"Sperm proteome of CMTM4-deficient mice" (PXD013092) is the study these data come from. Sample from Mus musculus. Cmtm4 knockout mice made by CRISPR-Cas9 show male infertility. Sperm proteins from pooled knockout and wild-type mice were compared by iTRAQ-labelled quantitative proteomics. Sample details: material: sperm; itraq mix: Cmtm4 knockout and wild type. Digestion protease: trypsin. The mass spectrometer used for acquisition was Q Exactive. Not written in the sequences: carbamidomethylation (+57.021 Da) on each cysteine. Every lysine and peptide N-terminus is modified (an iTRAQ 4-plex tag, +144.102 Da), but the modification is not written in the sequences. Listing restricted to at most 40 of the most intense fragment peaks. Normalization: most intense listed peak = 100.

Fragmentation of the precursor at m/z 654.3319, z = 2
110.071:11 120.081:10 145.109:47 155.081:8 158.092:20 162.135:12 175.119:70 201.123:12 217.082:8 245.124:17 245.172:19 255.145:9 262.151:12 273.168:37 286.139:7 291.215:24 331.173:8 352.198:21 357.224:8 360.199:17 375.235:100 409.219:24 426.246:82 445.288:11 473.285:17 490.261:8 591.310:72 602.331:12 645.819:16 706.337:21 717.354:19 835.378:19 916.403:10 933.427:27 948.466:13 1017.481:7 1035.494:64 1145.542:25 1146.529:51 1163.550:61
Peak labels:
145.109	tag ion
158.092	y1-NH3
175.119	y1
201.123	internal-SL
217.082	internal-DT
245.124	y2-NH3
245.172	a1
262.151	y2
273.168	b1
357.224	y3-H2O
360.199	b2
375.235	y3
445.288	a3
473.285	b3
490.261	y4
591.310	y5
602.331	b4
645.819	precursor-NH3²⁺
706.337	y6
717.354	b5
835.378	y7
916.403	b7-NH3
933.427	b7
948.466	y8
1017.481	y9-H2O
1035.494	y9
Suggested sequence: QSLEDTDLSR, 99%
Mods: only the fixed ones
Theoretical neutral mass: 1306.6487 Da
Mass error: +0.4 ppm
Share of listed intensity explained: 66%
Backbone bonds with an ion: 9 of 9
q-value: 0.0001
From protein: Monoacylglycerol lipase ABHD2 (Abhd2, Q9QXM0)
Residues: 284-293
Neutral mass: 1306.649 Da
Peptide ends: one end was not made by the enzyme
Residues whose order the peaks leave open: none